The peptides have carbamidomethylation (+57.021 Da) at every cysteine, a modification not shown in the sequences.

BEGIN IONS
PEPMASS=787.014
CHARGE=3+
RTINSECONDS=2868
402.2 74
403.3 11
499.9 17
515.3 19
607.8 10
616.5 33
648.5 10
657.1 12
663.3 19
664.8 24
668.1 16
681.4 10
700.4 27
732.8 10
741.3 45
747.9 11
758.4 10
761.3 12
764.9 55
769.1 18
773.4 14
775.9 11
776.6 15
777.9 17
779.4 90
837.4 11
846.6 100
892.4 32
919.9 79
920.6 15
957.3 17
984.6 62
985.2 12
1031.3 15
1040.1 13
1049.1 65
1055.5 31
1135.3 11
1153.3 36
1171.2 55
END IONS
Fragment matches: 779.4 y7 | 607.8 y12^2+ | 664.8 y13^2+ +N | 700.4 y14^2+ +A | 764.9 y15^2+ +E | 846.6 y16^2+ +Y | 919.9 y17^2+ +F | 984.6 y18^2+ +E | 1049.1 y19^2+ +E | 668.1 b5 | 1031.3 b8 +YEA | 741.3 b13^2+ | 761.3 y7-H2O | 837.4 y16-H2O^2+ | 1055.5 b19-H2O^2+
Potential peptides:
- DFEEFYEANGAAHVPSEFSGR | 0.99
Matched intensity: 56%
Measured neutral mass: 2358.020 Da

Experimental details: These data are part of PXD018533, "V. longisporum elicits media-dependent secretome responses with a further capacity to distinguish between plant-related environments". In terms of species, the sample is from Verticillium longisporum. The proteins underwent trypsin digestion. Spectra from LTQ Orbitrap Velos, fragmentation method CID. Expect fragment mass errors of up to 0.5 m/z.